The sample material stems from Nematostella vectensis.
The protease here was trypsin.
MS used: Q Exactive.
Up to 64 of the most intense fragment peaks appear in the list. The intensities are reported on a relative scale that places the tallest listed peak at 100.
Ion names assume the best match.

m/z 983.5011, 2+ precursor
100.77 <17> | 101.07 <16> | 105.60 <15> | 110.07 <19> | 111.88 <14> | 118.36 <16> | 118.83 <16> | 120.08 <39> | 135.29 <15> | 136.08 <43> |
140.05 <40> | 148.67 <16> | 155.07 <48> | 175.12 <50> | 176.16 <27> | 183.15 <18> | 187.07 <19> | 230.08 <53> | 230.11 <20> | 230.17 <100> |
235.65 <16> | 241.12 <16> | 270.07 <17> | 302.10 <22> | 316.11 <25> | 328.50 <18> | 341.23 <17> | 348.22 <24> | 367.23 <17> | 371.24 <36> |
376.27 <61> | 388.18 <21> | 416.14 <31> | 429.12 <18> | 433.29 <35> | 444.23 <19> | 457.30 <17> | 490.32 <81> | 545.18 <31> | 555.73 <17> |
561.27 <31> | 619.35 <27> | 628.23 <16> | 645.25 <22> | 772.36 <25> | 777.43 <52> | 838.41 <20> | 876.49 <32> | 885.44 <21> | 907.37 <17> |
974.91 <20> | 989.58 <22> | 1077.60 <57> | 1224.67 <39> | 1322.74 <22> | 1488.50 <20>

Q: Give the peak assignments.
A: tag ion (230.17), y3 (490.32), y1 (376.27), b2 (230.08), y6 (777.43), imm. F (120.08), y2 (433.29), y7 (876.49), b5 (545.18), b4 (416.14), y4 (619.35), internal GEE (316.11), internal DGE (302.10), y11 (1322.74), y8 (989.58), b3-NH3 (270.07)

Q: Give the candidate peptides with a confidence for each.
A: NDGEEVVFSLVSAEGGK[TMT6plex] [99%]